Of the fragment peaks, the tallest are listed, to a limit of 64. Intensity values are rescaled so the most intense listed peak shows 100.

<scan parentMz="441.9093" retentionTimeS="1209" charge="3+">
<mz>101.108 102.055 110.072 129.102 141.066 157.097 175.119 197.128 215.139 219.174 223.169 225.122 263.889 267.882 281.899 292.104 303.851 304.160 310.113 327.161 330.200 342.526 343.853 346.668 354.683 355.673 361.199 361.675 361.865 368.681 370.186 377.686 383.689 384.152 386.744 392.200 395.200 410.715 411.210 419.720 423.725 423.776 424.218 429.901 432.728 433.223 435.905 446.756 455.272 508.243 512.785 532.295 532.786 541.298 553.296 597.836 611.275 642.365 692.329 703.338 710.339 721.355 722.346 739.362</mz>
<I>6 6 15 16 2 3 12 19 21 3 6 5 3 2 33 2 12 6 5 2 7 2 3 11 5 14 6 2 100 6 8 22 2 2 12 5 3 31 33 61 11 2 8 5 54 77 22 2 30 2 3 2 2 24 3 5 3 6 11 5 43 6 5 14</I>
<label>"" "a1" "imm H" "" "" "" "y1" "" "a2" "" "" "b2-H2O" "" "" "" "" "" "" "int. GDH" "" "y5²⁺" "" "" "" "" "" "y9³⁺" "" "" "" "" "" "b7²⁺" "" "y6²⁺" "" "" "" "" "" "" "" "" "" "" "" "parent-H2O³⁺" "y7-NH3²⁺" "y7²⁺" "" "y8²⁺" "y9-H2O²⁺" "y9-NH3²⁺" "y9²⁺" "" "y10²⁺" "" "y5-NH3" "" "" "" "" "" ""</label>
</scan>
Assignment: ELGDHITNLRR [almost certain]
Modifications: none
Elemental formula: C55H94N20O18
Monoisotopic mass: 1322.7055 Da
Share of listed intensity explained: 22%
Cleavages seen: 8 of 10
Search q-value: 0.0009
Neutral mass: 1322.706 Da

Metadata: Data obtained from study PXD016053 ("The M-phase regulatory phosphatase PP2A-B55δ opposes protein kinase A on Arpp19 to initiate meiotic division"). The sample was obtained from Xenopus laevis. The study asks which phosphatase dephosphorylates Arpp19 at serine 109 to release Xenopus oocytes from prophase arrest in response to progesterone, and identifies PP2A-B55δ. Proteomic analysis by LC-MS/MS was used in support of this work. Protease for the digest: trypsin. Instrument: Q Exactive Plus.